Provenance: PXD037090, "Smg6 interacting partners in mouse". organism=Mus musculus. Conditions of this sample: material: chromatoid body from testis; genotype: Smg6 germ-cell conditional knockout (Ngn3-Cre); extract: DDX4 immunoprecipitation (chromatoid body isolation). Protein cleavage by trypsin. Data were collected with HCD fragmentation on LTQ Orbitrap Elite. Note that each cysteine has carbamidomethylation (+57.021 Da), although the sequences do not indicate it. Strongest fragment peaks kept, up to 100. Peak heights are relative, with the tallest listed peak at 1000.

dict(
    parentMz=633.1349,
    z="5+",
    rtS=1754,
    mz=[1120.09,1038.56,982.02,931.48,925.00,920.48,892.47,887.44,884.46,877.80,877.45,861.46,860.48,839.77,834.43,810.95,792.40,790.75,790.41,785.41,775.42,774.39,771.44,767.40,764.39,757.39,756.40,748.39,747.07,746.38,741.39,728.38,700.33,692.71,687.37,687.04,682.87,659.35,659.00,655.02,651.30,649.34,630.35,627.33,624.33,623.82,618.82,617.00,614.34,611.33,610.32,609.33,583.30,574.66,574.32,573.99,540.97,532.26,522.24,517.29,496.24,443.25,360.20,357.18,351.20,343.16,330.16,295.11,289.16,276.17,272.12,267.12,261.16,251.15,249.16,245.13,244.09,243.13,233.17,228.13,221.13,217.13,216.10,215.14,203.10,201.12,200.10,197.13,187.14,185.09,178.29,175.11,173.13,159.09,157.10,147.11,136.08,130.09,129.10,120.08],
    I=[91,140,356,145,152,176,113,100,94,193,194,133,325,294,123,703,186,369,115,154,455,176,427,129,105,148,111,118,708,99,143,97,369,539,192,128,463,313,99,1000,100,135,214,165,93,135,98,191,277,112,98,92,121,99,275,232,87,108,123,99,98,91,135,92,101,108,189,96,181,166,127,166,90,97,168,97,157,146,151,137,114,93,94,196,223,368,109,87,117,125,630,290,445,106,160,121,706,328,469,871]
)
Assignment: TTSLELFMYLNEVAGKHGVGRIDIVENR (high)
Modifications: none; Calculated mass: 3160.6339 Da; Explained intensity: 65%; From protein: Argininosuccinate synthase (Ass1, P16460); Location: 245-272; Precursor neutral mass: 3160.638 Da
Peak labels: F immonium 120.08, internal GV-CO 129.10, Y immonium 136.08, internal GV 157.10, internal SL-CO 173.13, a2 175.11, b2-H2O 185.09, internal SL 201.12, b2 203.10, internal LE-CO 215.14, internal NE-CO 216.10, internal LN 228.13, internal LF-CO 233.17, internal LE 243.13, internal NE 244.09, internal LF 261.16, internal MY-CO 267.12, b3-H2O 272.12, y2 289.16, internal MY 295.11, internal SLE 330.16, internal NEV 343.16, internal LNE 357.18, internal SLEL 443.25, y14+++ 517.29, internal MYLN 522.24, b5 532.26, y15+++ 540.97, y16+++ 573.99, y16+++ isotope 574.32, y11++ 614.34, y17+++ 617.00, b6-H2O 627.33, y5 630.35, y18+++ 655.02, y12++ 682.87, y19+++ 692.71, y20+++ 747.07, b7-H2O 774.39, y14++ 775.42, y21+++ 790.75, b7 792.40, y15++ 810.95, y22+++ 839.77, y16++ 860.48, y23+++ 877.45, y24+++ 920.48, y17++ 925.00, y18++ 982.02, y19++ 1038.56, y20++ 1120.09